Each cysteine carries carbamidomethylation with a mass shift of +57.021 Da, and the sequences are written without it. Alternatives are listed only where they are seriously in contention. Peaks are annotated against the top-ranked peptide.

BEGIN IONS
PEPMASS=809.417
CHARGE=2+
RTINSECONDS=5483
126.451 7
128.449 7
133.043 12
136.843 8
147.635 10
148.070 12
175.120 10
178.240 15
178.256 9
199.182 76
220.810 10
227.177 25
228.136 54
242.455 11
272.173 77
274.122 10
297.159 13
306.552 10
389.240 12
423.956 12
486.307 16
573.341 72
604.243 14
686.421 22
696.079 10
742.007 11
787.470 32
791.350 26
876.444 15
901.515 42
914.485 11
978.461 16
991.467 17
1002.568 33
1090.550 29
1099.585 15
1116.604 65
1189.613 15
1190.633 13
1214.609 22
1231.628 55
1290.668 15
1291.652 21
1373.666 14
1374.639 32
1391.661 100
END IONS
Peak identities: y12 1391.661 | y2 272.173 | a2 199.182 | y5 573.341 | y10 1116.604 | y11 1231.628 | y8 901.515 | y9 1002.568 | y12-17 1374.639 | y7 787.470 | b2 227.177 | y6 686.421 | y11-17 1214.609 | y4 486.307 | y10-17 1099.585 | y12-18 1373.666 | immonium C(cam) 133.043 | IC internal 274.122 | y1 175.120
Candidate peptides:
1) IICDNTNTISTIPR	99%
Mods: only the fixed ones
Formula: C67H116N20O24S
Intensity explained: 64%
Bond coverage: 11 of 13
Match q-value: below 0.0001
Source protein: peroxidase (skpo-3, H2KZ53)
Taxon: Caenorhabditis elegans
Neutral mass: 1616.819 Da
Order taken from the database: T11-I12
Probable second peptide in the scan: LNVTVVDSNQSALEK/2 at m/z 808.93, with b2 228.136 | y3 389.240 | y8 876.444 | y10 1090.550 | y11 1189.613 | y12 1290.668

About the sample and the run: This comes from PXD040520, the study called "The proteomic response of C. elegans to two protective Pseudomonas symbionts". Sample: Caenorhabditis elegans. Conditions of this sample: material: whole body; genotype: wild type; treatment: Pseudomonas lurida MYb11; time: 12 h post L4 (young adult); medium: peptone-free medium plates. Digest: trypsin. Run on Orbitrap Fusion Lumos, fragmented with HCD.